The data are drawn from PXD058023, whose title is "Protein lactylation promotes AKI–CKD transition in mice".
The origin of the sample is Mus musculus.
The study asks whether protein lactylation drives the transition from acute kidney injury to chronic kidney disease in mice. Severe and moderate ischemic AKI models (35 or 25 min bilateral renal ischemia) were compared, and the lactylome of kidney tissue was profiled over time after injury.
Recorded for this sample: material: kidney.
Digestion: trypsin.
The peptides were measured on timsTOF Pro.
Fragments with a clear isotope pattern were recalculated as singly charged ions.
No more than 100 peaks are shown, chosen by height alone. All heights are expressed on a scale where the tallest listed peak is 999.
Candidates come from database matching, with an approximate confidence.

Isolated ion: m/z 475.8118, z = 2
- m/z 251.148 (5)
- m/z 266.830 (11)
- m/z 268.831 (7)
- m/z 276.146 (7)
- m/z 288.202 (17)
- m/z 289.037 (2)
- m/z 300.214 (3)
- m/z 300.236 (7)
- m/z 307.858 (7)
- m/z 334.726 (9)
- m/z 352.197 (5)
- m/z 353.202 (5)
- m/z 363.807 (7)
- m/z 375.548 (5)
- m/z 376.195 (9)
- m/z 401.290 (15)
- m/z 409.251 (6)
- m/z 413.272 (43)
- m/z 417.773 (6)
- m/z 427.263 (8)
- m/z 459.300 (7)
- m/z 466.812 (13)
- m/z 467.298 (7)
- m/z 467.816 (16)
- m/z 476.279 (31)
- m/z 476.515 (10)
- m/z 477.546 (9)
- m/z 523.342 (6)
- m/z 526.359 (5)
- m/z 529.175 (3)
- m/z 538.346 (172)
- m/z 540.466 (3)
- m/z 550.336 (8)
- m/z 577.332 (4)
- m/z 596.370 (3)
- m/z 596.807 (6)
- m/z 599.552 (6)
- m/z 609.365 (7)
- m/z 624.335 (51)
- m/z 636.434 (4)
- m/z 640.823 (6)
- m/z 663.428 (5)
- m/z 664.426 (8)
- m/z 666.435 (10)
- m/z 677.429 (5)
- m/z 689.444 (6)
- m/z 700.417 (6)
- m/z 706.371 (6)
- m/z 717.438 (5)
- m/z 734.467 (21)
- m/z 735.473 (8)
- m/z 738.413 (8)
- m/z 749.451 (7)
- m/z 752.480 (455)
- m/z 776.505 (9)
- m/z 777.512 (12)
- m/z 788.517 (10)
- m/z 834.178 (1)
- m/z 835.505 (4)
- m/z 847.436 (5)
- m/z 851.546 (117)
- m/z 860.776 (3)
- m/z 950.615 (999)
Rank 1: VVK[hydroxyisobutyryl]HLIR
ID confidence: low
Other possibilities: VVK[hydroxyisobutyryl]HLLR, low
I/L variants: identical fragment masses.
Fragment matches under the best match:
251.148: HL internal
288.202: y2
352.197: K[hydroxyisobutyryl]H internal
401.290: y3
413.272: b3
466.812: p-H2O^2
467.298: p-NH3^2
538.346: y4
550.336: b4
663.428: b5
752.480: y5
776.505: b6
851.546: y6
950.615: p